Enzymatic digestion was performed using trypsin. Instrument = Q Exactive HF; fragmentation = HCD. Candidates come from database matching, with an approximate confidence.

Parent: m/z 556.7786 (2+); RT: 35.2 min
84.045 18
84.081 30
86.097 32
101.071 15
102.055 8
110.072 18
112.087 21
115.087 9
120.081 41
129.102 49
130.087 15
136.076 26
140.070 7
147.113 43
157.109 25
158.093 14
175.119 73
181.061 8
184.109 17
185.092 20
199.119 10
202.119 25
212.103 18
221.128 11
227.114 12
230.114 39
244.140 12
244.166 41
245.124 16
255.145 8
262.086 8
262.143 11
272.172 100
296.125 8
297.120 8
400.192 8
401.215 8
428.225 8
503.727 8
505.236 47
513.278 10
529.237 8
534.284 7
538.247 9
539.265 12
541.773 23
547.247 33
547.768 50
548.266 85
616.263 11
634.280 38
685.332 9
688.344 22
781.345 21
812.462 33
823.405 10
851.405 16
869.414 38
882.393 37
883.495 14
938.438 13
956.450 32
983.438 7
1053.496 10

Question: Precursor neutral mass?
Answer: It comes to 1111.543 Da, via (m/z − 1.00728) × 2.

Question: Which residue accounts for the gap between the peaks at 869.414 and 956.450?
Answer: Taking the difference yields 87.036, in agreement with serine (S), residue mass 87.032.

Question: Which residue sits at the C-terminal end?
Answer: R (arginine).

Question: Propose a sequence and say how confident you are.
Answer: RSPSPYYSR (confidence 99%)

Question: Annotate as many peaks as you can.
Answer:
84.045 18 n/a
84.081 30 n/a
86.097 32 n/a
101.071 15 n/a
102.055 8 n/a
110.072 18 n/a
112.087 21 immonium R-17
115.087 9 n/a
120.081 41 n/a
129.102 49 n/a
130.087 15 n/a
136.076 26 immonium Y
140.070 7 n/a
147.113 43 n/a
157.109 25 y1-18
158.093 14 y1-17
175.119 73 y1
181.061 8 n/a
184.109 17 n/a
185.092 20 n/a
199.119 10 n/a
202.119 25 n/a
212.103 18 n/a
221.128 11 n/a
227.114 12 b2-17
230.114 39 n/a
244.140 12 b2
244.166 41 n/a
245.124 16 y2-17
255.145 8 n/a
262.086 8 n/a
262.143 11 n/a
272.172 100 n/a
296.125 8 n/a
297.120 8 n/a
400.192 8 n/a
401.215 8 n/a
428.225 8 b4
503.727 8 n/a
505.236 47 n/a
513.278 10 n/a
529.237 8 n/a
534.284 7 n/a
538.247 9 n/a
539.265 12 n/a
541.773 23 n/a
547.247 33 n/a
547.768 50 precursor-18(2+)
548.266 85 precursor-17(2+)
616.263 11 n/a
634.280 38 n/a
685.332 9 y5
688.344 22 b6
781.345 21 n/a
812.462 33 n/a
823.405 10 a7
851.405 16 b7
869.414 38 y7
882.393 37 n/a
883.495 14 n/a
938.438 13 b8
956.450 32 y8
983.438 7 n/a
1053.496 10 n/a

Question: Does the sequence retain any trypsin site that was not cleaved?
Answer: Missed cleavage count: 1; located after R1.

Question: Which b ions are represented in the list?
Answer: b2, b4, b6, b7 and b8.